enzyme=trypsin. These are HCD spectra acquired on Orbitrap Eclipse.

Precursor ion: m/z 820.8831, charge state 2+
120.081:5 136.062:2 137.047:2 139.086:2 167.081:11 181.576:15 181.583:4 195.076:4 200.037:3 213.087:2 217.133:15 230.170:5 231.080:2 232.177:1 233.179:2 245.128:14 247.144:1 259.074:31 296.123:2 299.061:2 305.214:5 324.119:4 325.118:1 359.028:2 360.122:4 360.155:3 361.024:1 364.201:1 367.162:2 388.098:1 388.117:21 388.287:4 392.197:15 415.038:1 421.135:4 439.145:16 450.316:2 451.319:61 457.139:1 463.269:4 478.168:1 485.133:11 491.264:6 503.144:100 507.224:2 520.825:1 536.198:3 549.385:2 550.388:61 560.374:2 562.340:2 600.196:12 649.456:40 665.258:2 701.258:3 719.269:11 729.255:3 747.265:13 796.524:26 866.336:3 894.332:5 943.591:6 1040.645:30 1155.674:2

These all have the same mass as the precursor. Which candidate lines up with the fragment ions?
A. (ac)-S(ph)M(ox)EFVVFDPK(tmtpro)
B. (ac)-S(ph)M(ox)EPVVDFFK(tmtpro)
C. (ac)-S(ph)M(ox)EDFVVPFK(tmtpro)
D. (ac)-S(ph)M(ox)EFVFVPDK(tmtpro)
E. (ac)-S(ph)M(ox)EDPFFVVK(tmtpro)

Selected: E, (ac)-S(ph)M(ox)EDPFFVVK(tmtpro). Matched fragment ions of the b and y series: 2 for A, 2 for B, 4 for C, 2 for D and 8 for E.

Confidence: very high
Peak assignments: 451.319 [y1], 550.388 [y2], 649.456 [y3], 796.524 [y4], 943.591 [y5], 1040.645 [y6], 520.825 [y6(2+)], 1155.674 [y7], 259.074 [b2-H3PO4], 388.117 [b3-H3PO4], 503.144 [b4-H3PO4], 600.196 [b5-H3PO4], 747.265 [b6-H3PO4], 894.332 [b7-H3PO4], 213.087 [internal-DP], 217.133 [internal-PF-CO], 245.128 [internal-PF], 247.144 [internal-FV], 360.155 [internal-DPF], 392.197 [internal-PFF], 491.264 [internal-PFFV], 507.224 [internal-DPFF], 120.081 [Imm-F], 305.214 [intact tag]